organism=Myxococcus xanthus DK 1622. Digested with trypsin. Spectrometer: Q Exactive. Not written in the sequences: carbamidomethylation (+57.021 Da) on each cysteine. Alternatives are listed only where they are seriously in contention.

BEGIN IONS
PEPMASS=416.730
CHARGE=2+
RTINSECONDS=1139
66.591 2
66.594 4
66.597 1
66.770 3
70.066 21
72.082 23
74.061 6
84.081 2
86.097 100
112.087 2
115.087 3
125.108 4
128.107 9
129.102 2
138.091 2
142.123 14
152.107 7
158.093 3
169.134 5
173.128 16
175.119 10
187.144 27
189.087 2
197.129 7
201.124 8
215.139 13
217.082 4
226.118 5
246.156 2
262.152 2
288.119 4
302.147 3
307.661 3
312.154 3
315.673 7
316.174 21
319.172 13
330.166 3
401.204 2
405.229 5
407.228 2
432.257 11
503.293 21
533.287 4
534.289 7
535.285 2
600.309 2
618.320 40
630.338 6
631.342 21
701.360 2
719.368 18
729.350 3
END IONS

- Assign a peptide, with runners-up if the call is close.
  * LTDALGSR (prob. 99%)

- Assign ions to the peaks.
  y1 +R (175.119), y2 +S (262.152), y3 +G (319.172), y4 +L (432.257), y5 +A (503.293), y6 +D (618.320), y7 +T (719.368), b2 +LT (215.139), b3 +D (330.166), b4 +A (401.204), y1-NH3 (158.093), y3-NH3 (302.147), y6-H2O (600.309), y7-H2O (701.360), b2-H2O (197.129), b3-H2O (312.154), a2 (187.144), int. TD-CO (189.087), int. TD (217.082), int. TDA (288.119), immonium T (74.061), immonium L/I (86.097), immonium R-NH3 (112.087)

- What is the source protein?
  Enolase (eno, Q1D401), residues 301 to 308.

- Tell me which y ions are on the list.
  y1, y2, y3, y4, y5, y6 and y7.

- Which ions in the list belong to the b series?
  b2, b3 and b4.

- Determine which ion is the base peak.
  m/z 86.097 is assigned as immonium L/I, that is, the immonium ion of leucine or isoleucine.